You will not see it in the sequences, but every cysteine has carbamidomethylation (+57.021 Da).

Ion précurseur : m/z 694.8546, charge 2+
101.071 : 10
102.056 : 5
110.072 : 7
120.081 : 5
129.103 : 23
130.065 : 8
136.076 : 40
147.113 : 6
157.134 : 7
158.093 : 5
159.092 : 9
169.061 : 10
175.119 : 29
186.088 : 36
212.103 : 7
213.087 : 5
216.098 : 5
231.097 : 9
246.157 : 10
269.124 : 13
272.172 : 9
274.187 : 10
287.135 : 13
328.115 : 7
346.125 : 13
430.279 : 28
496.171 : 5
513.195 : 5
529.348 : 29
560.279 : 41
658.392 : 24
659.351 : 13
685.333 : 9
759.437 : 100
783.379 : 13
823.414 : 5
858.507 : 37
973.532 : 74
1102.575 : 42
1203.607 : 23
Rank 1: ANTEDVTEVGVVR
Estimated confidence: 0.99
Calculated monoisotopic mass: 1387.6943 Da
Mass error: +0.2 ppm
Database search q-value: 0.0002
Measured neutral mass: 1387.695 Da
Stretches of unproven order: A1-N2, G10-V11
Peak identities:
- 759.437: y7
- 973.532: y9
- 1102.575: y10
- 858.507: y8
- 186.088: b2
- 529.348: y5
- 175.119: y1
- 430.279: y4
- 658.392: y6
- 269.124: b3-H2O
- 346.125: TED internal
- 287.135: b3
- 169.061: b2-NH3
- 274.187: y2
- 231.097: TE internal
- 328.115: TED-H2O internal
- 158.093: a2
- 102.056: immonium E
- 213.087: TE-H2O internal
- 513.195: b5-H2O
- 216.098: NT internal

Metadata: Taxonomy: Trypanosoma brucei. Sample details: material: cells; time: bloodstream form. Digest: trypsin. The peptides were measured on Q Exactive. These are deconvoluted peaks, so an ion of higher charge, the precursor included, can appear at its 1+ m/z.